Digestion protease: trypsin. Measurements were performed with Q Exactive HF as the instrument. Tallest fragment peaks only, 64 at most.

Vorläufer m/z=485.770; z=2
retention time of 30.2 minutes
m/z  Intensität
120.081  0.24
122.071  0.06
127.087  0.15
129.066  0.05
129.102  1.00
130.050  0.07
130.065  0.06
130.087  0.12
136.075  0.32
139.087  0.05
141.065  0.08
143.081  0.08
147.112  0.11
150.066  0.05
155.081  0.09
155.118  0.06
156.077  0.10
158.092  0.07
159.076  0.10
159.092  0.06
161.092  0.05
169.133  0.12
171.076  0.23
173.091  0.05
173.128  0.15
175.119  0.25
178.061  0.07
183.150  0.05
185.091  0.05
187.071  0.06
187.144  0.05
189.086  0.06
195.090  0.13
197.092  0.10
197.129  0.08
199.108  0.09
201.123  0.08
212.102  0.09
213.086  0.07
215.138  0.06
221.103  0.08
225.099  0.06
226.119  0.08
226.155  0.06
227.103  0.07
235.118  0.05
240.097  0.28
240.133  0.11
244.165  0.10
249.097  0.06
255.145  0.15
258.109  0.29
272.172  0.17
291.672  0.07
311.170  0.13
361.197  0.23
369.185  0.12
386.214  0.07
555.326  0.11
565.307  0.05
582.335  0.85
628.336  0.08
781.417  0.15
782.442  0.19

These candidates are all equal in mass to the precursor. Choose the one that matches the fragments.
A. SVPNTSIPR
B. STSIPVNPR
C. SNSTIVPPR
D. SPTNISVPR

Select B (STSIPVNPR). The counts of b and y ions that match are 2 for A, 7 for B, 2 for C and 3 for D.

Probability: 0.99
Peak annotations:
  582.34 y5
  258.11 b3-H2O
  175.12 y1
  171.08 b2-H2O
  782.44 y7
  272.17 y2
  255.15 y2-NH3
  311.17 int. PVN
  369.19 y3-NH3
  291.67 y5++
  386.21 y3
  158.09 y1-NH3
  189.09 b2
  565.31 y5-NH3
  161.09 a2